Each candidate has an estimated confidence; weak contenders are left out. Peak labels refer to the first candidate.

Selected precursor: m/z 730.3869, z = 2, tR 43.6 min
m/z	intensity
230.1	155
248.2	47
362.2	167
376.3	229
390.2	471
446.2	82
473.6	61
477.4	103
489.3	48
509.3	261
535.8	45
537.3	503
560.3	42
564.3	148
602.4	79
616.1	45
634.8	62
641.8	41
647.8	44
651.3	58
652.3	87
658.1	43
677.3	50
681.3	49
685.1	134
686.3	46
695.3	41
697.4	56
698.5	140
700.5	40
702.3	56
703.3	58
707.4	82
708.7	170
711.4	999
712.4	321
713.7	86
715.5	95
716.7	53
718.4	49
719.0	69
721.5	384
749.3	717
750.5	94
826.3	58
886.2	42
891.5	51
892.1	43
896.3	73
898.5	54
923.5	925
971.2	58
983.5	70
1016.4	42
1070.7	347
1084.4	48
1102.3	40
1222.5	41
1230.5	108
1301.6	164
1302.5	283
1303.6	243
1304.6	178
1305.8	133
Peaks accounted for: 362.2 [a(1)] | 376.3 [y(1)] | 390.2 [b(1)] | 477.4 [y(2)] | 509.3 [a(2)] | 535.8 [y(7)++] | 537.3 [b(2)] | 564.3 [y(3)] | 711.4 [y(4)] | 712.4 [y(4) iso1] | 721.5 [prec-H2O++] | 749.3 [b(4)] | 896.3 [b(5)] | 923.5 [y(6)] | 983.5 [b(6)] | 1070.7 [y(7)] | 1084.4 [b(7)]
Proposed peptide: (tmt)-C(cam)FPDFSTK(tmt), near certain, 99%
Modifications: a TMT 6/10/11-plex tag on the N-terminus, carbamidomethylation on C1 and a TMT 6/10/11-plex tag on K8
Formula: C61[13C]8H104N12[15N]2O18S
Calculated monoisotopic mass: 1458.7583 Da
Explained intensity: 60%
Bond coverage: 6 of 7
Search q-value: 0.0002
Protein match: Choline transporter-like protein 5 (SLC44A5, Q8NCS7)
Location: 182-189
Organism: Homo sapiens
Precursor neutral mass: 1458.759 Da
Order taken from the database: P3-D4

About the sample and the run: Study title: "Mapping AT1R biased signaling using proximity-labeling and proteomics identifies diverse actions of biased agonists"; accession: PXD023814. Sample species: Homo sapiens. Sample details: material: cells (streptavidin-enriched proximity-labeled proteins); genotype: doxycycline-inducible AT1R-APEX overexpression; extract: biotin-streptavidin enrichment; method: TMT multiplexed labeling, Orbitrap. The digest was prepared with trypsin. Fragmentation was carried out by CID. Fragment tolerance: 0.5 m/z.